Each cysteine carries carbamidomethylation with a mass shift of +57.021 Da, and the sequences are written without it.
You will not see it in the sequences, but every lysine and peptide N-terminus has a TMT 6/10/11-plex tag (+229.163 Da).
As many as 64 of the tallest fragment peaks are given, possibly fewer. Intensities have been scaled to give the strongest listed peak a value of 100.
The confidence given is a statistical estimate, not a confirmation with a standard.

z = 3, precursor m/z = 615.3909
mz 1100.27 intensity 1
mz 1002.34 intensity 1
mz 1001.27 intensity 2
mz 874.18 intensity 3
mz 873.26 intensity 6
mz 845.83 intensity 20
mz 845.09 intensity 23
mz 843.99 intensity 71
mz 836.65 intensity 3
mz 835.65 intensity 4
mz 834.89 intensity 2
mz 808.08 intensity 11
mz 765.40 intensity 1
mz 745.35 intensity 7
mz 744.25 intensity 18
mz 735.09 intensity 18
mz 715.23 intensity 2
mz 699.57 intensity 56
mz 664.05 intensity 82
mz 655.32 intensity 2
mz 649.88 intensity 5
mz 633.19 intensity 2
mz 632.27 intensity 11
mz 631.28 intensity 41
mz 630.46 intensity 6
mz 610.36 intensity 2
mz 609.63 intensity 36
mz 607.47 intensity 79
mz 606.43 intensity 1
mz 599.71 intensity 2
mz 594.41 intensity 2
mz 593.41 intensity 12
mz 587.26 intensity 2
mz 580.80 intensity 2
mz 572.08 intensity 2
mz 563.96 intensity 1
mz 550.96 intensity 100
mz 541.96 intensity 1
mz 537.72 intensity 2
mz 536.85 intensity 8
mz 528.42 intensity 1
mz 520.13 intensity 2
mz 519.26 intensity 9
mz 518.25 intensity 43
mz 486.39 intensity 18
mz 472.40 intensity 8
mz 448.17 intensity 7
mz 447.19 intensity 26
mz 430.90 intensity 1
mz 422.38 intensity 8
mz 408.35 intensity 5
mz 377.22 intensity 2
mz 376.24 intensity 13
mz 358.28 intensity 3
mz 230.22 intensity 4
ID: KQQQEILAAK
P(correct): 0.99
Could also be: none
Chemical formula: C74[13C]12H149N18[15N]3O22
Calculated mass: 1843.1500 Da
Mass error: +0.5 ppm
Share of listed intensity explained: 72%
Cleavages seen: 8 of 9
Species: Mus musculus
Ions assigned: 376.24 y1, 377.22 y1 iso1, 422.38 b3^2, 447.19 y2, 448.17 y2 iso1, 486.39 b4^2, 518.25 y3, 519.26 y3 iso1, 550.96 b5^2, 587.26 b1, 607.47 b6^2, 609.63 p-H2O^3, 631.28 y4, 632.27 y4 iso1, 664.05 b7^2, 699.57 b8^2, 735.09 b9^2, 744.25 y5, 745.35 y5 iso1

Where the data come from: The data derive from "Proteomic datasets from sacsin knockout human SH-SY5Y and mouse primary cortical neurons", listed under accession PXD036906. The biological material was derived from Mus musculus. Digestion was done with trypsin. Note that fragmentation was by CID. Fragment tolerance: 0.5 m/z.